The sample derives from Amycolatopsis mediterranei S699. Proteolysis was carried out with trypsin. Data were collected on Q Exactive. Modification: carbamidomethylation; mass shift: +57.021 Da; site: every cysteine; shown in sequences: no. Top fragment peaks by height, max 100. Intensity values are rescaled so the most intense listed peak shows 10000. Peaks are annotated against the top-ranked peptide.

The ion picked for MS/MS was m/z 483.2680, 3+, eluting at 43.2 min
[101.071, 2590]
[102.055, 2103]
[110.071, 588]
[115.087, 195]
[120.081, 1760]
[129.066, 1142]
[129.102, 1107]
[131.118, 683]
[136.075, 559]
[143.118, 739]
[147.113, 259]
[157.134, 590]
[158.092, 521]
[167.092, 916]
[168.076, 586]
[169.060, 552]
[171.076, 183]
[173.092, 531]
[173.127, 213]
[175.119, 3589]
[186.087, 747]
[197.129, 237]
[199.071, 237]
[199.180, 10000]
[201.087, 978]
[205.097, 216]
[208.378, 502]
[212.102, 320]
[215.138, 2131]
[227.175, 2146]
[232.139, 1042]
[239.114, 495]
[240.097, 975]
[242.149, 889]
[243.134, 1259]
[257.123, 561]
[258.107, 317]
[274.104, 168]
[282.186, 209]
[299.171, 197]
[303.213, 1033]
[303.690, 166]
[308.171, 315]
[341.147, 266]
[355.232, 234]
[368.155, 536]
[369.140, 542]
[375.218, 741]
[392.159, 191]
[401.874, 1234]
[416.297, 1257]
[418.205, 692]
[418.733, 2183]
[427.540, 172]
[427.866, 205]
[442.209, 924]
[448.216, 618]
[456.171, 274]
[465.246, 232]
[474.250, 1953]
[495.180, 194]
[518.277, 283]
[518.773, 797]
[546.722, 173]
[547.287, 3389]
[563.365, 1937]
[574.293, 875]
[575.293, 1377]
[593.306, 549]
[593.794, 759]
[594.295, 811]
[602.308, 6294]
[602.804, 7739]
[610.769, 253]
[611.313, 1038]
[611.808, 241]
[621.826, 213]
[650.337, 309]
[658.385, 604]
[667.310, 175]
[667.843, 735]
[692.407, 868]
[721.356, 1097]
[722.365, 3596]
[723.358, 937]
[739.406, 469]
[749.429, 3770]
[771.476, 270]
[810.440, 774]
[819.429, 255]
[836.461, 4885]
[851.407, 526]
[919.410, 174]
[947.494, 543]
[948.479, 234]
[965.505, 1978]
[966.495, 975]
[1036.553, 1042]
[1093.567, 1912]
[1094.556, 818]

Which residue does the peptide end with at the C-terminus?
The residue is arginine (R).

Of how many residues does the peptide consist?
A total of 13 residues.

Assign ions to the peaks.
ion	m/z
y1 +R	175.119
y2 +K	303.213
y3 +L	416.297
y4 +F	563.365
y4^2	282.186
y5 +E	692.407
y6 +G	749.429
y6^2	375.218
y7 +S	836.461
y7^2	418.733
y8 +E	965.505
y9^2 +A	518.773
y10 +G	1093.567
y10^2	547.287
y11^2 +Q	611.313
b2 +II	227.175
b3 +Q	355.232
y1-NH3	158.092
y7-NH3	819.429
y8-H2O	947.494
y8-NH3	948.479
y8-H2O^2	474.250
y11-H2O^2	602.308
y11-NH3^2	602.804
a2	199.180
internal GA	129.066
internal AE-CO	173.092
internal QG	186.087
internal AE	201.087
internal GAE-H2O	240.097
internal IQ	242.149
internal QGA	257.123
internal GAE	258.107
internal ESG	274.104
internal IQG	299.171
imm. Q	101.071
imm. E	102.055
imm. F	120.081

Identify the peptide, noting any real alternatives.
IIQGAESGEFLKR
Estimated probability: 99%